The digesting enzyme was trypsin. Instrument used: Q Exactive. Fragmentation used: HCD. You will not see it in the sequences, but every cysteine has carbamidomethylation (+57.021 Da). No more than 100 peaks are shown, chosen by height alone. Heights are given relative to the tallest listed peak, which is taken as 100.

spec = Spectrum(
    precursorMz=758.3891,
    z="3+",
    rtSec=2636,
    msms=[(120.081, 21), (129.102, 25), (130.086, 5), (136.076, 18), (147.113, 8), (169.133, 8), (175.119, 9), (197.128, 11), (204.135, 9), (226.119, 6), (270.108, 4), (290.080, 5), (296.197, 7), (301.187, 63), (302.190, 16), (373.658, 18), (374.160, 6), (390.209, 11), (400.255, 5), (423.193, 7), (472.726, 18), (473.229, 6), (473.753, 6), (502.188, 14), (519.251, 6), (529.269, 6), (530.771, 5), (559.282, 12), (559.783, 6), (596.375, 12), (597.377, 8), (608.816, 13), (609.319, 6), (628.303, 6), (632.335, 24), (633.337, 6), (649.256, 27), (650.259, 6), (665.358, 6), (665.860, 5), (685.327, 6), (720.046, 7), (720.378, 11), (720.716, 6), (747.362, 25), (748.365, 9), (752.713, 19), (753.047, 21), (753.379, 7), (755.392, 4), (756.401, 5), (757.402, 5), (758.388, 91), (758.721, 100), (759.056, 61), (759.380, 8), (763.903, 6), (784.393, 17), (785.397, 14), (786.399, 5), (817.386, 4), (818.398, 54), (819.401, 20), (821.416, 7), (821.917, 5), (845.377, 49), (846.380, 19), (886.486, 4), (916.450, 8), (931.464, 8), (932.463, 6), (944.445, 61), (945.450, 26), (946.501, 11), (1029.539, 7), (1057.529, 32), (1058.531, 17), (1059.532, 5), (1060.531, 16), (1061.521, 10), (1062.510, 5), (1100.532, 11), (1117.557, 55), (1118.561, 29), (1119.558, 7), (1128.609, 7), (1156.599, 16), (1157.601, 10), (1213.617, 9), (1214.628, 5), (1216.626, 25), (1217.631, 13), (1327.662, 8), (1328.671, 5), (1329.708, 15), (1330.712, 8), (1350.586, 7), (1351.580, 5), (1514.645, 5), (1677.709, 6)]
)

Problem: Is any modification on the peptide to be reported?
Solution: The answer is no.

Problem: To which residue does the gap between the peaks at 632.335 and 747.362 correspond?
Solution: Delta = 115.027; match: aspartate (D) (residue mass 115.027).

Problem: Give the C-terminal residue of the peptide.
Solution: R (arginine).

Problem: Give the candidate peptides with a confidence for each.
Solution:
- DRDDFPVVLVGNKADLESQR (0.99)

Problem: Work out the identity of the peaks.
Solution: 120.081: Imm-F, 169.133: int. PV-CO, 175.119: y1, 197.128: int. PV, 296.197: int. PVV, 373.658: b6++, 374.160: b6++ M+1, 390.209: y3, 423.193: b7++, 472.726: b8++, 473.229: b8++ M+1, 473.753: y8++, 502.188: b4, 519.251: y4, 529.269: b9++, 530.771: y9++, 559.282: y10++, 559.783: y10++ M+1, 608.816: y11++, 609.319: y11++ M+1, 632.335: y5, 633.337: y5 M+1, 649.256: b5, 650.259: b5 M+1, 665.358: y12++, 665.860: y12++ M+1, 720.046: y19+++, 720.378: y19+++ M+1, 720.716: y19+++ M+2, 747.362: y6, 748.365: y6 M+1, 752.713: precursor-NH3+++, 753.047: precursor-NH3+++ M+1, 753.379: precursor-NH3+++ M+2, 755.392: b14-NH3++, 758.388: precursor+++, 758.721: precursor+++ M+1, 759.056: precursor+++ M+2, 763.903: b14++, 817.386: a7, 818.398: y7, 819.401: y7 M+1, 821.416: b15++, 821.917: b15++ M+1, 845.377: b7, 846.380: b7 M+1, 886.486: y16++, 916.450: a8, 944.445: b8, 945.450: b8 M+1, 946.501: y8, 1029.539: a9, 1057.529: b9, 1058.531: b9 M+1, 1059.532: b9 M+2, 1060.531: y9, 1100.532: y10-NH3, 1117.557: y10, 1118.561: y10 M+1, 1119.558: y10 M+2, 1128.609: a10, 1156.599: b10, 1157.601: b10 M+1, 1213.617: b11, 1214.628: b11 M+1, 1216.626: y11, 1217.631: y11 M+1, 1327.662: b12, 1328.671: b12 M+1, 1329.708: y12, 1330.712: y12 M+1
Likely interfering peptide: VREAGDGVFECEYYPVVPGK [z=3] - 147.113: y1, 204.135: y2, 301.187: y3, 400.255: y4, 596.375: y6, 628.303: b6, 685.327: b7, 784.393: b8, 931.464: b9